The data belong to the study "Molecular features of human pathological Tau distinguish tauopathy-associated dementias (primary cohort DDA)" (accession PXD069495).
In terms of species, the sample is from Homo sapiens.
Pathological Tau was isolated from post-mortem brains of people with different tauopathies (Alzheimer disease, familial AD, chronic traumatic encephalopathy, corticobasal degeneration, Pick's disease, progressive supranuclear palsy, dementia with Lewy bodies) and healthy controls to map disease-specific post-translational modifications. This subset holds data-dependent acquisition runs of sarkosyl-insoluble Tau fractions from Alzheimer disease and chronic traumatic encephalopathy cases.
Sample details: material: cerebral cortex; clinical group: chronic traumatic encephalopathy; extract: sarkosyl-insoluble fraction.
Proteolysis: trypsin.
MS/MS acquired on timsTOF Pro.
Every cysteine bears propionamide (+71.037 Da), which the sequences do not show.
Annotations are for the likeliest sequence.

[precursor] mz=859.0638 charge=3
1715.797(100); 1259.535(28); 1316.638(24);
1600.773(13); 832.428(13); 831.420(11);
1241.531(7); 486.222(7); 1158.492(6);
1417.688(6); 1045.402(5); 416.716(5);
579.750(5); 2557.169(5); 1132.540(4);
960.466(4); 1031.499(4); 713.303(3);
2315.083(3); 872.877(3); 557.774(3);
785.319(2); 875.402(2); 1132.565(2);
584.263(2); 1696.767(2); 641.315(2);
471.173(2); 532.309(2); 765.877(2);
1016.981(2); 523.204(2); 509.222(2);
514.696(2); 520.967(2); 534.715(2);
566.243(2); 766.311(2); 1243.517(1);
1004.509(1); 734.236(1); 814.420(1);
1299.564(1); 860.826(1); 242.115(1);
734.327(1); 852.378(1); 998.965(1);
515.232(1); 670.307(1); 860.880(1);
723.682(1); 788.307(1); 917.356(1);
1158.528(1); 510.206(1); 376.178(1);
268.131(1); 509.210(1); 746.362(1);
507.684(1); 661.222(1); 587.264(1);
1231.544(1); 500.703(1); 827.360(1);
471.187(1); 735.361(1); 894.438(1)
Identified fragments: y4 at 532.309, y7 +PSD at 831.420, y8 +E at 960.466, y9 +A at 1031.499, y10 +T at 1132.540, y12 +PS at 1316.638, y13 +T at 1417.688, y14 2+ +L at 765.877, y16 2+ +QE at 894.438, y20 at 2315.083, b6 at 788.307, b8 +QE at 1045.402, b8 2+ at 523.204, b9 +L at 1158.492, b9 2+ at 579.750, b10 +T at 1259.535, b15 2+ at 872.877, y10-H2O 2+ at 557.774, b8-NH3 2+ at 514.696, b10-H2O at 1241.531, b12-H2O 2+ at 713.303, a10 at 1231.544, int(PSTAE) at 486.222, int(HDQQ) at 509.210
Putative IDs: {"MEFHDQQELTPSTAEPSDQKEK": 0.90}
Formula: C108H167N29O42S
Explained intensity: 41%
Bonds covered: 10 of 21
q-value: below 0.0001
Protein match: Microtubule-associated protein 2 (MAP2, P11137)
Location: 159-180
Taxon: Homo sapiens
Measured neutral mass: 2574.170 Da
Order taken from the database: M1-E2, F3-Q6, Q7-E8, P11-S12, P16-D18, Q19-K22